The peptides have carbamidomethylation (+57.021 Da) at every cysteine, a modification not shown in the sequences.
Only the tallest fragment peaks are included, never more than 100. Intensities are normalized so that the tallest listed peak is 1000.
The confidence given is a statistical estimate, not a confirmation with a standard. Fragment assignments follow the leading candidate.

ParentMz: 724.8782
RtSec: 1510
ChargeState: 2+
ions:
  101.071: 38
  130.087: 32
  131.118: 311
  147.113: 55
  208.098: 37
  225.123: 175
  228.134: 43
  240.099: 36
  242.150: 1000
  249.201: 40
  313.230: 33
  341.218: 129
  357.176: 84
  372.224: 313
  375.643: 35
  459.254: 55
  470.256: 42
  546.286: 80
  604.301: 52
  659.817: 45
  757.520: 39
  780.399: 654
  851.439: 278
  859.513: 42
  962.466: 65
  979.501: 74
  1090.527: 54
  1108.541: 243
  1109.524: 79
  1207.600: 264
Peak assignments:
- 147.113: y1
- 372.224: y4
- 459.254: y5
- 546.286: y6
- 780.399: y8
- 851.439: y9
- 979.501: y10
- 1108.541: y11
- 1207.600: y12
- 604.301: y12(2+)
- 242.150: b2
- 341.218: b3
- 470.256: b4
- 130.087: y1-NH3
- 962.466: y10-NH3
- 1090.527: y11-H2O
- 659.817: y13-NH3(2+)
- 225.123: b2-NH3
- 228.134: int(QV)
- 357.176: int(QVE)
- 101.071: imm(Q)
Candidate sequences: {"LQVEQAPHSSPGAK": "99%"}
Chemical formula: C62H101N19O21; Intensity explained: 85%; Cleavages seen: 9 of 13; Source protein: Guanosine-3',5'-bis(diphosphate) 3'-pyrophosphohydrolase MESH1 (HDDC3, Q8N4P3); Position in protein: 103-116; Species: Homo sapiens; Measured neutral mass: 1447.742 Da

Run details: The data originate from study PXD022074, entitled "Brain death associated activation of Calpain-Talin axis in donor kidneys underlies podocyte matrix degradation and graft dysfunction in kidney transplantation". Biological source: Homo sapiens. Experimental condition: run type: fraction series; material: kidney cortex biopsy, pooled; fraction: gel slice 20. The proteins underwent trypsin digestion. Instrument used: Q Exactive HF.